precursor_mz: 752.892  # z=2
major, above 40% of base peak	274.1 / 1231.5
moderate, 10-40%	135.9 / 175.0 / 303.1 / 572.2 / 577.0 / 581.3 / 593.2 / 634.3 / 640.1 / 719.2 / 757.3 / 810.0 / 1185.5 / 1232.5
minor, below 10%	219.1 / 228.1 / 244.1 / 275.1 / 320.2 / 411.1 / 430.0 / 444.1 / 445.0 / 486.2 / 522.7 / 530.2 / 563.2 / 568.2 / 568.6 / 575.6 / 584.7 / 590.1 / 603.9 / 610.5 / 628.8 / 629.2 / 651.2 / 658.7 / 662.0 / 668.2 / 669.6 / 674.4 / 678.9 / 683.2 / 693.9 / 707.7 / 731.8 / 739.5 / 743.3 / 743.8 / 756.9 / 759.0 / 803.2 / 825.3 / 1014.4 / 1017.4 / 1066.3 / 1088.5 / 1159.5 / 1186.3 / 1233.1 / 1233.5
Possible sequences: {"YRPAGEETVLDVR": 0.99}
Modified residues: none
Chemical formula: C65H105N19O22
Monoisotopic mass: 1503.7682 Da
Share of listed intensity explained: 43%
Backbone bonds with an ion: 6 of 12
Protein match: oligopeptidase A (Tery_4649, Q10VV5)
Position in protein: 580-592
Organism: Trichodesmium erythraeum
Precursor neutral mass: 1503.769 Da
Order not fixed by the main ion series: Y1-R2, P3-A4, G5-E6, T8-D11
Fragment assignments:
ion	m/z
y1	175.0
y2	274.1
b2-NH3	303.1
b2	320.2
y11++	593.2
b6	674.4
precursor-H2O++	743.8
b7	803.2
y9	1017.4
y11	1185.5
y11 13C	1186.3
b11	1231.5
b11 13C	1232.5

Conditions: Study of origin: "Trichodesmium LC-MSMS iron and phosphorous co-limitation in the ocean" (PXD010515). The sample was sourced from Trichodesmium erythraeum IMS101. Recorded for this sample: strain: IMS101. The proteins were cleaved with trypsin. The peptides were measured on Orbitrap Fusion. Low-resolution MS/MS; allow 0.5 m/z on fragment masses.